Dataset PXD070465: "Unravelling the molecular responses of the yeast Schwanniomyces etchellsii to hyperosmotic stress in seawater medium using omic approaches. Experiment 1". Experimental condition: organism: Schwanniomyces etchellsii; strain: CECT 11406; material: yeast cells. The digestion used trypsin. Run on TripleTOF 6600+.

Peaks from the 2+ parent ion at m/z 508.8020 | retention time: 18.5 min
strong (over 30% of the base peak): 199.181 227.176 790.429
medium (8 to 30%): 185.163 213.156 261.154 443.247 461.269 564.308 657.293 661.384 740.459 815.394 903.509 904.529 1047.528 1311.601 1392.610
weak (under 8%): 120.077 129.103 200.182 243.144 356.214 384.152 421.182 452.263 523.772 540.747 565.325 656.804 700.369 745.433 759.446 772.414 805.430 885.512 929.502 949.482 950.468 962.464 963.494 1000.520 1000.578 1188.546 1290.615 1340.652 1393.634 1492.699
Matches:
- LLESLSINK | 0.99
Molecular formula: C45H81N11O15
Precursor error: -1.9 ppm
Intensity explained: 59%
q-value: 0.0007
Measured neutral mass: 1015.589 Da
Ion assignments: 261.154 is y2, 461.269 is y4, 661.384 is y6, 790.429 is y7, 903.509 is y8, 452.263 is y8(2+), 227.176 is b2, 356.214 is b3, 443.247 is b4, 129.103 is y1-H2O, 243.144 is y2-H2O, 772.414 is y7-H2O, 199.181 is a2